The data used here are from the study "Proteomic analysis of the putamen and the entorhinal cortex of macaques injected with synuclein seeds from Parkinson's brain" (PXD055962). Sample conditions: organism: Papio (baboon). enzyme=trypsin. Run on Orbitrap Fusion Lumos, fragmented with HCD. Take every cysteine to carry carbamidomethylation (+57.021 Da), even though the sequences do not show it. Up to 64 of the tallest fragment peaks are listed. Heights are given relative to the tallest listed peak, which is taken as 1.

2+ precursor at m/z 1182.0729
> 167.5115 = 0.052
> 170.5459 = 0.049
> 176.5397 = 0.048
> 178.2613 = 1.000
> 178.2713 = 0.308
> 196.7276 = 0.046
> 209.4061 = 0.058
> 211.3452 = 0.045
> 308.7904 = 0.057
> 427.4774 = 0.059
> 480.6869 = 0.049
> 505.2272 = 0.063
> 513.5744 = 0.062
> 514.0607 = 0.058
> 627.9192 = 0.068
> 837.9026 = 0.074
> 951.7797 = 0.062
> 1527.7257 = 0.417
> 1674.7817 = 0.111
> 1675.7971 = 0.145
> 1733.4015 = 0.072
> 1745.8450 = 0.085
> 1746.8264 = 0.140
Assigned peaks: 1527.73 y14 | 1674.78 y15 | 837.90 y15^2 | 1745.85 y16 | 505.23 b4 | 1675.80 y15 iso1
Rank 1: EIFDIAFPDEQAEAEALAVER (confidence 0.60) or something unlisted (confidence 0.40)